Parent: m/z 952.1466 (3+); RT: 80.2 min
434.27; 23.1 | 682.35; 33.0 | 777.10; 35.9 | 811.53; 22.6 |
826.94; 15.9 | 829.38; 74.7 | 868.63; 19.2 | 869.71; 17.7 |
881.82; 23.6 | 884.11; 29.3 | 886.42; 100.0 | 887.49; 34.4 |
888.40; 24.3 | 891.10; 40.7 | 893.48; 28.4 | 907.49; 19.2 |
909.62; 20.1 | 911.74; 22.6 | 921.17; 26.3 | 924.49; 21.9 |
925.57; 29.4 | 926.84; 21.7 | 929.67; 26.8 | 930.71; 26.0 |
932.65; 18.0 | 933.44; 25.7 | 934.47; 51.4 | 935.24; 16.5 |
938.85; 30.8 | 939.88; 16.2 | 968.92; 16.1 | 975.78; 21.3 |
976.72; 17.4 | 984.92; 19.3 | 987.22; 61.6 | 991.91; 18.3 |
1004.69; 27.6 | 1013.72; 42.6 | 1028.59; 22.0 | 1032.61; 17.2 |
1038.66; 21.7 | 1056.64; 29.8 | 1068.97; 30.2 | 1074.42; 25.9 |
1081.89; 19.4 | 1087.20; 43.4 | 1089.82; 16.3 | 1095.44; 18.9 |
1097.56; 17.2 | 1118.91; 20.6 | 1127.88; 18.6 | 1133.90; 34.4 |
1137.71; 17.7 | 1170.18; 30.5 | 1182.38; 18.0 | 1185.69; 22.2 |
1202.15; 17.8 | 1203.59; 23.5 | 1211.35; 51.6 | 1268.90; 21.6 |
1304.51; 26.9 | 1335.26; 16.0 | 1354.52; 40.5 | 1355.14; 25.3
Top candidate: DPAKLDWASVGAEIVVESTGFFTDATK
Reliability: 0.99
Formula: C129H196N30O43 | Calculated mass: 2853.4073 Da | Share of listed intensity explained: 43% | Bond coverage: 10 of 26 | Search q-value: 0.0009 | Stretches of unproven order: D1-V15, F22-T23, A25-T26
Interpreted peaks:
434.27; 23.1 = y_4 | 682.35; 33.0 = y_6 | 777.10; 35.9 = b_15++ | 811.53; 22.6 = ? |
826.94; 15.9 = b_16++ | 829.38; 74.7 = y_7 | 868.63; 19.2 = ? | 869.71; 17.7 = ? |
881.82; 23.6 = ? | 884.11; 29.3 = ? | 886.42; 100.0 = y_8 | 887.49; 34.4 = y_8 isotope |
888.40; 24.3 = ? | 891.10; 40.7 = b_17++ | 893.48; 28.4 = ? | 907.49; 19.2 = ? |
909.62; 20.1 = ? | 911.74; 22.6 = ? | 921.17; 26.3 = ? | 924.49; 21.9 = ? |
925.57; 29.4 = b_18-H2O++ | 926.84; 21.7 = ? | 929.67; 26.8 = ? | 930.71; 26.0 = ? |
932.65; 18.0 = ? | 933.44; 25.7 = ? | 934.47; 51.4 = b_18++ | 935.24; 16.5 = ? |
938.85; 30.8 = ? | 939.88; 16.2 = ? | 968.92; 16.1 = ? | 975.78; 21.3 = ? |
976.72; 17.4 = ? | 984.92; 19.3 = b_19++ | 987.22; 61.6 = ? | 991.91; 18.3 = ? |
1004.69; 27.6 = b_20-H2O++ | 1013.72; 42.6 = b_20++ | 1028.59; 22.0 = ? | 1032.61; 17.2 = ? |
1038.66; 21.7 = ? | 1056.64; 29.8 = ? | 1068.97; 30.2 = ? | 1074.42; 25.9 = y_10 |
1081.89; 19.4 = ? | 1087.20; 43.4 = b_21++ | 1089.82; 16.3 = ? | 1095.44; 18.9 = ? |
1097.56; 17.2 = ? | 1118.91; 20.6 = ? | 1127.88; 18.6 = ? | 1133.90; 34.4 = ? |
1137.71; 17.7 = ? | 1170.18; 30.5 = ? | 1182.38; 18.0 = ? | 1185.69; 22.2 = ? |
1202.15; 17.8 = b_23-H2O++ | 1203.59; 23.5 = y_11 | 1211.35; 51.6 = b_23++ | 1268.90; 21.6 = b_24++ |
1304.51; 26.9 = ? | 1335.26; 16.0 = ? | 1354.52; 40.5 = b_26++ | 1355.14; 25.3 = ?

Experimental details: This sample is of Granulicella sp. origin. Conditions of this sample: strain: WH15; genome: CP042596; material: cells (cytosolic protein extract); time: day 4 of growth; medium: PSYL5 medium. The digesting enzyme was trypsin. Tandem mass spectra were obtained on LTQ Orbitrap Velos by means of CID fragmentation. Low-resolution MS/MS; allow 0.5 m/z on fragment masses.